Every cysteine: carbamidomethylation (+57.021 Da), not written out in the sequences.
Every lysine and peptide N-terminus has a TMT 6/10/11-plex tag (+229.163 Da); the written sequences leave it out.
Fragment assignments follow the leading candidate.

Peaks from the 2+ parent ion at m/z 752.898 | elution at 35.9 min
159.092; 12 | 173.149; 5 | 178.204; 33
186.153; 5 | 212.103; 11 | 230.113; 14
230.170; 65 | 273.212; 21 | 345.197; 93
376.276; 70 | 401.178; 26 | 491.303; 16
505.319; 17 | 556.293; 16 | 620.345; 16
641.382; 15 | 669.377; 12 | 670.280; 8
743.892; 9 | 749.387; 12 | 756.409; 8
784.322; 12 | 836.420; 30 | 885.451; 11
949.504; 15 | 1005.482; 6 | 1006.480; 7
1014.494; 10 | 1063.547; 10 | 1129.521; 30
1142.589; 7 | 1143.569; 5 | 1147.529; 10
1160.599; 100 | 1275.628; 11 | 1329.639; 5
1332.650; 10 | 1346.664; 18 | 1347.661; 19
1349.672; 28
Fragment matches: 376.28 is y1 +K | 491.30 is y2 +D | 620.35 is y3 +E | 749.39 is y4 +E | 836.42 is y5 +S | 949.50 is y6 +L | 1063.55 is y7 +N | 1160.60 is y8 +P | 345.20 is b1 +D | 556.29 is b3 +PN | 669.38 is b4 +L | 756.41 is b5 +S | 885.45 is b6 +E | 1014.49 is b7 +E | 1129.52 is b8 +D | 1142.59 is y8-H2O | 1143.57 is y8-NH3 | 641.38 is a4 | 743.89 is p-H2O++ | 212.10 is PN internal | 230.17 is intact tag
Interpretation: DPNLSEEDK, probability 99%
Modified residues: only the fixed ones
Chemical formula: C58[13C]8H107N13[15N]2O24
Intensity explained: 68%
Cleavages seen: 8 of 8
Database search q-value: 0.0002
Measured neutral mass: 1503.781 Da

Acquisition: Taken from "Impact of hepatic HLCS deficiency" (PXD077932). The sample was prepared from Mus musculus. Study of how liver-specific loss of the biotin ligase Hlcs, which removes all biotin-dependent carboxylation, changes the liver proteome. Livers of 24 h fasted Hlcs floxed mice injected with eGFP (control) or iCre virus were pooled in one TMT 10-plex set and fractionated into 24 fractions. Conditions of this sample: run type: fraction series; material: liver; genotype: Hlcs floxed; time: 24 h fasted; tmt mix: eGFP-injected control and iCre-injected Hlcs liver knockout; fraction: 7. Digestion enzyme: trypsin. Tandem mass spectra were obtained on Orbitrap Fusion Lumos by means of HCD fragmentation.